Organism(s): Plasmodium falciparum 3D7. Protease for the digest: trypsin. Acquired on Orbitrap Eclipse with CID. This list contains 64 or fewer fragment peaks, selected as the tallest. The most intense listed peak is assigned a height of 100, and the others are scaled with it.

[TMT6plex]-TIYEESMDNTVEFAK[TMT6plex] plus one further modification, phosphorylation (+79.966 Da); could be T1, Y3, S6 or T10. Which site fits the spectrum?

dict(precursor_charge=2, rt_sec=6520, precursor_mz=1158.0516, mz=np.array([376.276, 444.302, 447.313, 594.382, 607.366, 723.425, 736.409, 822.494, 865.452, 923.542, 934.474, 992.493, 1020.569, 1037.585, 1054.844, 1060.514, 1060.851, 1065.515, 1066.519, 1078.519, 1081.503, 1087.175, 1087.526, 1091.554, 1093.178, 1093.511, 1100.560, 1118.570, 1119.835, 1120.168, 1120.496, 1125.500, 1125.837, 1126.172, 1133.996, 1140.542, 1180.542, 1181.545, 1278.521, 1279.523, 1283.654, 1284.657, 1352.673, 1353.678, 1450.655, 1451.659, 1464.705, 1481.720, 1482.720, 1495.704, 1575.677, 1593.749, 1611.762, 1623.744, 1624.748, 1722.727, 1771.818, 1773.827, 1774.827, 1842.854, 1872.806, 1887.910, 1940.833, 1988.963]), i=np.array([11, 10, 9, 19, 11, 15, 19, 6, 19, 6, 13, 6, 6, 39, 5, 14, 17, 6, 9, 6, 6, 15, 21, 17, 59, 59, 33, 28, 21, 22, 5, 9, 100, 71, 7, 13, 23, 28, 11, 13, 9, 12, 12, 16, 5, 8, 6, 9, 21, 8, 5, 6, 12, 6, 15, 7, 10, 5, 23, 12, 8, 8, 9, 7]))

The site is S6, that is, [TMT6plex]-TIYEES[Phospho]MDNTVEFAK[TMT6plex]. The site that agrees with b3 at 607.366, b4 at 736.409 and b5 at 865.452 is S6 and not Y3. The site that agrees with y7 at 1037.585, b8 at 1278.521 and y9 at 1283.654 is S6 and not T10. There is a fit between b3 at 607.366, b4 at 736.409 and b5 at 865.452 and S6, and none between b3 at 607.366, b4 at 736.409 and b5 at 865.452 and T1.

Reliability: 99%
Assigned peaks: 376.276 [y1 +K[TMT6plex]], 447.313 [y2 +A], 594.382 [y3 +F], 723.425 [y4 +E], 822.494 [y5 +V], 923.542 [y6 +T], 1037.585 [y7 +N], 1283.654 [y9 +MD], 1450.655 [y10 +S[Phospho]], 444.302 [b2 +[TMT6plex]-TI], 607.366 [b3 +Y], 736.409 [b4 +E], 865.452 [b5 +E], 1278.521 [b8 +S[Phospho]MD], 1352.673 [y10-98], 1481.720 [y11-98], 1773.827 [y13-98], 934.474 [b6-98], 1065.515 [b7-98], 1180.542 [b8-98], 1623.744 [b12-98], 1181.545 [b8-98 M+1], 1279.523 [b8 M+1], 1284.657 [y9 M+1], 1353.678 [y10-98 M+1], 1451.659 [y10 M+1]